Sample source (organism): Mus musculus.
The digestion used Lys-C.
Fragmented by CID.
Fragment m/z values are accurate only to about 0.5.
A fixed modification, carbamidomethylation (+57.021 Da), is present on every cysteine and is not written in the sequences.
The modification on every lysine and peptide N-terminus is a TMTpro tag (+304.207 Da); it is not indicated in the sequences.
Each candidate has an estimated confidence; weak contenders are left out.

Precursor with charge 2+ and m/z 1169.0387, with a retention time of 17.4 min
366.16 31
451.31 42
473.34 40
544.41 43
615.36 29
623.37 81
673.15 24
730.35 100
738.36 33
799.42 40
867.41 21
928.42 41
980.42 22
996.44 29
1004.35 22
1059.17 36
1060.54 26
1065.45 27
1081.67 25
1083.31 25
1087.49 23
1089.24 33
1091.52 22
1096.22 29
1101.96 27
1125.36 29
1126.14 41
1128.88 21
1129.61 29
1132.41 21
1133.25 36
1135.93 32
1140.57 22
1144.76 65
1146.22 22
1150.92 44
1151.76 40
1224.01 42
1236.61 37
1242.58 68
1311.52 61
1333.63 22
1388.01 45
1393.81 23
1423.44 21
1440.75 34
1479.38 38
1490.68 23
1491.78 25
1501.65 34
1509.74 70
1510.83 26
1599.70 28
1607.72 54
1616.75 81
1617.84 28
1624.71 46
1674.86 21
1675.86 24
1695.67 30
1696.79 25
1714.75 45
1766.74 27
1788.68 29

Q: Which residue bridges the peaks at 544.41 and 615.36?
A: A difference of 70.95 is observed; it matches alanine (A), residue mass 71.04.

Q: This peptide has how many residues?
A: Residues: 16.

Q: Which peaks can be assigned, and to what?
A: b5 at 730.35 | b13-H3PO4 at 1616.75 | y3 at 623.37 | y11-H3PO4 at 1509.74 | y9 at 1311.52 | y11 at 1607.72 | y12-H3PO4 at 1624.71 | b13 at 1714.75 | b3 at 544.41 | y1 at 451.31 | b7-H3PO4 at 928.42 | b2 at 473.34 | b6-H3PO4 at 799.42 | b12-H3PO4 at 1501.65 | y10 at 1440.75 | y4 at 738.36 | y13-H3PO4 at 1695.67 | y6 at 996.44 | b15-H3PO4 at 1788.68 | b4 at 615.36 | y7 at 1125.36 | b12 at 1599.70 | b13-H3PO4 M+1 at 1617.84 | b8-H2O at 1065.45 | y14-H3PO4 at 1766.74 | y11-H3PO4 M+1 at 1510.83 | y13-H3PO4 M+1 at 1696.79 | b8 at 1083.31 | y5 at 867.41

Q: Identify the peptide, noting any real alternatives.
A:
- PAAADS[Phospho]EGEEEEDTAK 0.99

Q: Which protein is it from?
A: ATP-binding cassette sub-family F member 1 (Abcf1, Q5RL55), residues 189 to 204.

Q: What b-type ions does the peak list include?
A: b2, b3, b4, b5, b8, b12 and b13.